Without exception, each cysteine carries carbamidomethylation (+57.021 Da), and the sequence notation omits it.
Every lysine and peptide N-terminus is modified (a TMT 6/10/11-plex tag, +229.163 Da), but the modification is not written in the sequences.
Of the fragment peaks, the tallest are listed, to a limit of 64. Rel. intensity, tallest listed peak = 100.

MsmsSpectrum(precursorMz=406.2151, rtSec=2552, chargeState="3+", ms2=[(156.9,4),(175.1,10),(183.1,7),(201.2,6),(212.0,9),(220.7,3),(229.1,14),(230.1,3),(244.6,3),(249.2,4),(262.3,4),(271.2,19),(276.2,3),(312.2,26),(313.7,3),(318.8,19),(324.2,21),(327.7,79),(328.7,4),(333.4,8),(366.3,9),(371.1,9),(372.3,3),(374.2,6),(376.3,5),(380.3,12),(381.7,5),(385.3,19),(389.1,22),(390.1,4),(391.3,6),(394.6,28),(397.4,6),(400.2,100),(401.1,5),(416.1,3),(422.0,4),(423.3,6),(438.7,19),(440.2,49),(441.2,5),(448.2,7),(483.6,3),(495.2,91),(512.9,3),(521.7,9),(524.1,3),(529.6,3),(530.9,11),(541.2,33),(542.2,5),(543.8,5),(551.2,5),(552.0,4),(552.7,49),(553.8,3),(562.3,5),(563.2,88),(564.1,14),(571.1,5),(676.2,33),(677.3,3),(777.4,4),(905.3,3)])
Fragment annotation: 175.1 is y_1, 271.2 is y_4++, 312.2 is y_2, 318.8 is y_5-H2O++, 327.7 is y_5++, 380.3 is b_5-H2O++, 385.3 is y_6++, 389.1 is b_5++, 400.2 is precursor-H2O+++, 440.2 is y_3, 441.2 is y_3 13C, 448.2 is b_2, 521.7 is b_7++, 541.2 is y_4, 542.2 is y_4 13C, 563.2 is b_3, 564.1 is b_3 13C, 676.2 is b_4, 677.3 is b_4 13C, 777.4 is b_5, 905.3 is b_6
ID: SMDLTQHR - near certain
Mods: only the fixed ones
Calculated mass: 1215.6233 Da
Precursor mass error: +0.1 ppm
Intensity explained: 58%
Cleavages seen: 6 of 7
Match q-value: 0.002
Species: Paratrimastix pyriformis
Precursor neutral mass: 1215.623 Da
Cleavage: one end was not made by the enzyme
Order taken from the database: S1-M2

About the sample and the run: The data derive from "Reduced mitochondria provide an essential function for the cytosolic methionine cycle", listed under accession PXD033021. Sample from Paratrimastix pyriformis. Digestion was done with trypsin. Instrument: Orbitrap Fusion, CID. Low-resolution MS/MS; allow 0.5 m/z on fragment masses.